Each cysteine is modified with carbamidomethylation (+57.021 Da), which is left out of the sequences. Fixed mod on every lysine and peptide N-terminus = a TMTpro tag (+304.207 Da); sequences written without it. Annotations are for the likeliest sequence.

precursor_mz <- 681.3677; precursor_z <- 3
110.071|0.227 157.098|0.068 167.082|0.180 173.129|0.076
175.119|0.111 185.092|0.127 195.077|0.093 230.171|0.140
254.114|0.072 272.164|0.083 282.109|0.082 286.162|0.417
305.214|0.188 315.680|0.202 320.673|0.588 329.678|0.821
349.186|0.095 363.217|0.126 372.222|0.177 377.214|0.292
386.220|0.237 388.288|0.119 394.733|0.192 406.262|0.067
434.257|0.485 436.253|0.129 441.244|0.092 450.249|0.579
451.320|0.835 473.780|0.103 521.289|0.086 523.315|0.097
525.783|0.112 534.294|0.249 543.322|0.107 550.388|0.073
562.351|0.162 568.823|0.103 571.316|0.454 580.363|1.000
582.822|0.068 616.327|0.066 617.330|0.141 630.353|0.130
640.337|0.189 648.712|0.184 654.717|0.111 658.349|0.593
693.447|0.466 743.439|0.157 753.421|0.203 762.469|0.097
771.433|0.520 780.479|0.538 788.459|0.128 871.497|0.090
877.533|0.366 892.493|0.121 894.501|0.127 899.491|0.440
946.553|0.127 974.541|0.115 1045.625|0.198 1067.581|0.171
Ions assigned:
- 451.320: y1 +K
- 580.363: y2 +E
- 693.447: y3 +L
- 780.479: y4 +S
- 877.533: y5 +P
- 434.257: b1 +E
- 571.316: b2 +H
- 286.162: b2(2+)
- 658.349: b3 +S
- 329.678: b3(2+)
- 771.433: b4 +L
- 386.220: b4(2+)
- 899.491: b5 +Q
- 450.249: b5(2+)
- 562.351: y2-18
- 762.469: y4-18
- 946.553: y6-98
- 473.780: y6-98(2+)
- 1045.625: y7-98
- 523.315: y7-98(2+)
- 640.337: b3-18
- 320.673: b3-18(2+)
- 753.421: b4-18
- 377.214: b4-18(2+)
- 441.244: b5-18(2+)
- 1067.581: b7-98
- 534.294: b7-98(2+)
- 582.822: b8-98(2+)
- 406.262: a1
- 543.322: a2
- 630.353: a3
- 743.439: a4
- 871.497: a5
- 648.712: prec-98(3+)
- 157.098: int(PS-28)
- 167.082: int(PS-18)
- 185.092: int(PS)
- 110.071: imm H
- 305.214: tag ion
Candidate: EHSLQVS(ph)PSLEK
Est. probability: 0.99
Mods: phosphorylation on S7 | Monoisotopic mass: 2041.0742 Da | Error: +3.5 ppm | Backbone bonds with an ion: 10 of 11 | Protein: Kinesin-like protein KIF20A (KIF20A, O95235) | Protein positions: 526-537 | Protein's organism: Homo sapiens | Measured neutral mass: 2041.081 Da | Stretches of unproven order: V6-S7

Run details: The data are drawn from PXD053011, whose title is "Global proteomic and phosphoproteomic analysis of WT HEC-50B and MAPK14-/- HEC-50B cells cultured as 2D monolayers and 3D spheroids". Sample species: Homo sapiens. The sample: strain: HEC-50B; material: cells; time: 12 days culture; extract: phosphopeptides (Fe-NTA enrichment); mixed conditions: wild type and MAPK14 knockout, 2D monolayer and 3D spheroid; fraction: 3. The protein sample was treated with trypsin for digestion. Spectra from Orbitrap Exploris 480, fragmentation method HCD.